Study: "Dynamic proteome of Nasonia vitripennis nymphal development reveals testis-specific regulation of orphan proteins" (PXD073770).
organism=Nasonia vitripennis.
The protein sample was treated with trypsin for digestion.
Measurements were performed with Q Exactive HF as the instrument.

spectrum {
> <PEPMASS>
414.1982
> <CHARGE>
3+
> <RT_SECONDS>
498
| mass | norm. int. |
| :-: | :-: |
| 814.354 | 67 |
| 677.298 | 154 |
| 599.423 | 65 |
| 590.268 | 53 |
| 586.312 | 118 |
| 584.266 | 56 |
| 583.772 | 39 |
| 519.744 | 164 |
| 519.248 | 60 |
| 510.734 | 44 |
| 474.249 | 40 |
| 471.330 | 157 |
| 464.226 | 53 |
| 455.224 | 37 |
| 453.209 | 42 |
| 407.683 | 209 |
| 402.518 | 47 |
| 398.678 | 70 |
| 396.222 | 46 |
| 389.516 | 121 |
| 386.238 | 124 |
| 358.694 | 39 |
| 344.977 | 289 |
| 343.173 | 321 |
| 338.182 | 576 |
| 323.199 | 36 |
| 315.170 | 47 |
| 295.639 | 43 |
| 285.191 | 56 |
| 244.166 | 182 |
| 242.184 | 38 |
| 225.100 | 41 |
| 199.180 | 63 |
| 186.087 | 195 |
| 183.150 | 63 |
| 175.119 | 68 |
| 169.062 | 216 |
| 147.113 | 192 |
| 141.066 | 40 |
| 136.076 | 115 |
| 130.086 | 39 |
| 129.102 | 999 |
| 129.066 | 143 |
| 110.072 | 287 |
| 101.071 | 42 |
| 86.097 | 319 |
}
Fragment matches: {"y1 +R": 175.119, "y2 +Y": 338.182, "y3 +D": 453.209, "y4 +H": 590.268, "y4^2": 295.639, "y5 +S": 677.298, "y6 +H": 814.354, "y6^2": 407.683, "y7^2 +L": 464.226, "b2 +GQ": 186.087, "y6-H2O^2": 398.678, "y7-H2O^2": 455.224, "y8-H2O^2": 519.248, "y8-NH3^2": 519.744, "y9-NH3^2": 583.772, "b2-NH3": 169.062, "HS internal": 225.100, "imm(L/I)": 86.097, "imm(Q)": 101.071, "imm(H)": 110.072, "imm(Y)": 136.076}
Proposed peptide: GQQLHSHDYR
Chance of being right: 99%
PTMs: none; Molecular formula: C52H77N19O17; Error: -1.4 ppm; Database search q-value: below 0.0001